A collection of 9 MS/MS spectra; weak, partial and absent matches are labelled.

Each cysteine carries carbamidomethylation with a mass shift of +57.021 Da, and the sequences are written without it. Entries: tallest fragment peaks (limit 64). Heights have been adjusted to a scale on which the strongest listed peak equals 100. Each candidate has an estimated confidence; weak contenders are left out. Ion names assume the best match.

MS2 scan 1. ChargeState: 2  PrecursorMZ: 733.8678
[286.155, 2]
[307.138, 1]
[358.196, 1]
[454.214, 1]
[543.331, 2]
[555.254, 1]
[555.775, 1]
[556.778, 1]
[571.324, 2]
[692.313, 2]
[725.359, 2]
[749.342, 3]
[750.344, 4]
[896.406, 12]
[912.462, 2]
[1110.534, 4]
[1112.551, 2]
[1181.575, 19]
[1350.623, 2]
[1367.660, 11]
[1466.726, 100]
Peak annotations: 307.14: y2 +CK; 454.21: y3 +F; 555.25: y4 +T; 692.31: y5 +H; 749.34: y6 +G; 896.41: y7 +F; 1110.53: y8 +K[hydroxyisobutyryl]; 555.78: y8²⁺; 1181.58: y9 +A; 1367.66: y10 +W; 286.16: b2 +VW; 571.32: b4 +AK[hydroxyisobutyryl]; 912.46: b7 +FGH; 1350.62: y10-NH3; 543.33: a4; 725.36: prec-NH3²⁺; 1466.73: prec
Call: VWAK[hydroxyisobutyryl]FGHTFCK 0.90

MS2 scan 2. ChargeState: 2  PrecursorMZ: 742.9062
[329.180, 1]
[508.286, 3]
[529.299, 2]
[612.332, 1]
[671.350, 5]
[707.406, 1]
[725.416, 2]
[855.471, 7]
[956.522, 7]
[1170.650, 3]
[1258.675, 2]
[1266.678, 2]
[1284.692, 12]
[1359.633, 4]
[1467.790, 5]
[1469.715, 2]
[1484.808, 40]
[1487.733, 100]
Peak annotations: 508.29: y4; 671.35: y5 +Y; 855.47: y7 +IA; 956.52: y8 +T; 1170.65: y9 +K[hydroxyisobutyryl]; 1284.69: y10 +N; 529.30: b4; 1266.68: y10-H2O; 612.33: b5-H2O; 725.42: b6-H2O; 1484.81: prec
Call: TVNK[hydroxyisobutyryl]TIAYGYIR 0.90

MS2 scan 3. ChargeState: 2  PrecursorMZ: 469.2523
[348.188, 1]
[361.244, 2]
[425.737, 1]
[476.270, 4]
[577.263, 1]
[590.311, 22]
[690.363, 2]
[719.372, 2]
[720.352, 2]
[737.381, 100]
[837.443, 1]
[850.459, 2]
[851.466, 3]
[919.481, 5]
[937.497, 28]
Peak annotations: 361.24: y2 +K[hydroxyisobutyryl]K; 476.27: y3 +D; 590.31: y4 +N; 737.38: y5 +F; 850.46: y6 +L; 425.74: y6²⁺; 348.19: b3 +SLF; 577.26: b5 +ND; 719.37: y5-H2O; 720.35: y5-NH3; 937.50: prec
Call: SLFNDK[hydroxyisobutyryl]K 0.90

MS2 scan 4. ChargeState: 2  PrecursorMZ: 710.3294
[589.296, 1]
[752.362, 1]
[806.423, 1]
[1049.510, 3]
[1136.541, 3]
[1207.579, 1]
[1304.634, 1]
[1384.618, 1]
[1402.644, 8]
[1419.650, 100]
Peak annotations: 806.42: y5; 1049.51: y7 +DQ; 1136.54: y8 +S; 1207.58: y9 +A; 1304.63: y10 +P; 1419.65: prec
Call: DPASDQMK[hydroxyisobutyryl]QWK 0.35; alternatively anything else 0.65

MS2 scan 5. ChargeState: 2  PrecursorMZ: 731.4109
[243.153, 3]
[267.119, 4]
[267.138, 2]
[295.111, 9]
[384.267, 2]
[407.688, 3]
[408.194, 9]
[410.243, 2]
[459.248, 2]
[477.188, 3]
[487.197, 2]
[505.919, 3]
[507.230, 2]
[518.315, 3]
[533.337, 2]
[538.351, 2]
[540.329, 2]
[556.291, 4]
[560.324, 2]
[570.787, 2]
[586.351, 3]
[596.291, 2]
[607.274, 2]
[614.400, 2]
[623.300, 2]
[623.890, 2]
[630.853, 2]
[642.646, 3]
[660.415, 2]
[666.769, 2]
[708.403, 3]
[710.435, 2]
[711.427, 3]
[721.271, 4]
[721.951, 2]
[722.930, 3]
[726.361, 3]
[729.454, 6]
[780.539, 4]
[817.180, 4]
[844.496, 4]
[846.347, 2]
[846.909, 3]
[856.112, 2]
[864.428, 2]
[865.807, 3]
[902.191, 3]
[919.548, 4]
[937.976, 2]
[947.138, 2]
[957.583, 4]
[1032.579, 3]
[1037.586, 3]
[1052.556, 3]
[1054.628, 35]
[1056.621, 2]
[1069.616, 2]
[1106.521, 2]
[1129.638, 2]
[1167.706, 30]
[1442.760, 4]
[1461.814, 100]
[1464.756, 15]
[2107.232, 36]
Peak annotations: 729.45: y5; 844.50: y6 +D; 957.58: y7 +L; 1054.63: y8 +P; 1167.71: y9 +L; 295.11: b2 +YM; 408.19: b3 +L; 1037.59: y8-NH3; 267.12: a2; 1461.81: prec
Call: YMLPLDNLK[hydroxyisobutyryl]IR 0.90

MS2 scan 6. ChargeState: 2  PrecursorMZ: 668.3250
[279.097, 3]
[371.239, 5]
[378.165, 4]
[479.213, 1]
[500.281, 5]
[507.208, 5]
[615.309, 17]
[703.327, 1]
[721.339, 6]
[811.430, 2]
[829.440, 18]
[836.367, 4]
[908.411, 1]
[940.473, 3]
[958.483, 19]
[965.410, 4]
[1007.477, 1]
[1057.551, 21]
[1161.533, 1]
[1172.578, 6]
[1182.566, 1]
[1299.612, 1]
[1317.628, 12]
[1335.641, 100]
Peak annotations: 371.24: y3 +PVR; 500.28: y4 +E; 615.31: y5 +D; 829.44: y6 +K[hydroxyisobutyryl]; 958.48: y7 +E; 1057.55: y8 +V; 1172.58: y9 +D; 279.10: b2 +YD; 378.17: b3 +V; 507.21: b4 +E; 721.34: b5 +K[hydroxyisobutyryl]; 836.37: b6 +D; 965.41: b7 +E; 1161.53: b9 +PV; 811.43: y6-H2O; 940.47: y7-H2O; 703.33: b5-H2O; 479.21: a4; 1335.64: prec
Call: YDVEK[hydroxyisobutyryl]DEPVR 0.90

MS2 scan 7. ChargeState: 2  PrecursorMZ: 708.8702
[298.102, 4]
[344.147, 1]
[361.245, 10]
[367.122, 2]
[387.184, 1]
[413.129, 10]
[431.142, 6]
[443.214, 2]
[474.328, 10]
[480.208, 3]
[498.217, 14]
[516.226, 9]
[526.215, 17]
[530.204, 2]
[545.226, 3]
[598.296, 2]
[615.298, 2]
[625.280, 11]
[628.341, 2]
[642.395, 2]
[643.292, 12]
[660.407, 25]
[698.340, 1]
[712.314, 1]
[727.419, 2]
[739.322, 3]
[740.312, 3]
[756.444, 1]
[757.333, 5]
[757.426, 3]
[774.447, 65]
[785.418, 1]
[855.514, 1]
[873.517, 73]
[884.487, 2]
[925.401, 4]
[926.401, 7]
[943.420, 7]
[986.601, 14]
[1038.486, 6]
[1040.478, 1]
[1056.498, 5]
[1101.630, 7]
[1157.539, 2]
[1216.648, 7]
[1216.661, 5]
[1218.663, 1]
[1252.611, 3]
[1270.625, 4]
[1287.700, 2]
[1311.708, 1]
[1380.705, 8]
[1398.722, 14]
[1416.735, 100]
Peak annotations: 361.25: y2 +K[hydroxyisobutyryl]K; 474.33: y3 +L; 660.41: y4 +W; 774.45: y5 +N; 873.52: y6 +V; 986.60: y7 +I; 1101.63: y8 +D; 1216.66: y9 +D; 1287.70: y10 +A; 431.14: b4; 643.29: b6 +IV; 757.33: b7 +N; 943.42: b8 +W; 1056.50: b9 +L; 1270.63: b10 +K[hydroxyisobutyryl]; 642.40: y4-H2O; 757.43: y5-NH3; 298.10: b3-H2O; 413.13: b4-H2O; 526.22: b5-H2O; 625.28: b6-H2O; 739.32: b7-H2O; 740.31: b7-NH3; 925.40: b8-H2O; 926.40: b8-NH3; 1038.49: b9-H2O; 1252.61: b10-H2O; 615.30: a6; 1416.74: prec; 344.15: int DDI; 443.21: int DDIV; 628.34: int NWLK[hydroxyisobutyryl]
Call: EADDIVNWLK[hydroxyisobutyryl]K 0.90

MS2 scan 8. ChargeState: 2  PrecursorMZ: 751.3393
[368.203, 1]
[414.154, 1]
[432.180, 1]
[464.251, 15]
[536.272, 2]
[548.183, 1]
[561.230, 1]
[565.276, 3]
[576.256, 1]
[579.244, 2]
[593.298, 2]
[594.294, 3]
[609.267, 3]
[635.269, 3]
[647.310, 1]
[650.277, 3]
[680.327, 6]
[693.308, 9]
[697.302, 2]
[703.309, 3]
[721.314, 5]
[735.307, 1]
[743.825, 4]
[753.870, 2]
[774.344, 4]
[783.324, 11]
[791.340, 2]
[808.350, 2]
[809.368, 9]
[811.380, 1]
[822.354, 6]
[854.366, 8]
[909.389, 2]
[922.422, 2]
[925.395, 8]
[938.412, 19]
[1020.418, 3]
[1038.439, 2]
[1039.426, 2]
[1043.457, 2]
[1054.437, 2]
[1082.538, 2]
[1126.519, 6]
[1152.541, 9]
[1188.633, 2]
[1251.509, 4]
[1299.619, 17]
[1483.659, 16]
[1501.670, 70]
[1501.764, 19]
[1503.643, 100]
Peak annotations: 464.25: y4; 593.30: y5 +E; 680.33: y6 +S; 809.37: y7 +E; 938.41: y8 +E; 1152.54: y9 +K[hydroxyisobutyryl]; 1299.62: y10 +F; 693.31: b5; 822.35: b6 +E; 909.39: b7 +S; 1038.44: b8 +E; 576.26: y5-NH3; 1020.42: b8-H2O; 1501.67: prec
Call: SDFK[hydroxyisobutyryl]EESEPGYK 0.90

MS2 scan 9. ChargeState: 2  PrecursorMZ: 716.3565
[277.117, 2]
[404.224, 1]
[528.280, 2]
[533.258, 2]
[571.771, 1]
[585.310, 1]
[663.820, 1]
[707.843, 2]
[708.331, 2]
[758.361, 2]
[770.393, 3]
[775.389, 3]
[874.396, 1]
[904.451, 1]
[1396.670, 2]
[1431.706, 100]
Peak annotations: 404.22: y3 +QTR; 533.26: y4 +E; 775.39: y6 +LE; 904.45: y7 +E; 528.28: b4; 770.39: b6 +EL; 758.36: y6-NH3; 571.77: y9-H2O²⁺; 707.84: prec-NH3²⁺; 1431.71: prec
Call: K[Lactyl]AQQELEEQTR 0.40; alternatively anything else 0.60

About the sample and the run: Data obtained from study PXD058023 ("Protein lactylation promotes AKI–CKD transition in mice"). The sample material stems from Mus musculus. Peptides were generated by digestion with trypsin. Recorded on timsTOF Pro. Charge deconvolution was applied to those fragments whose charge was readable.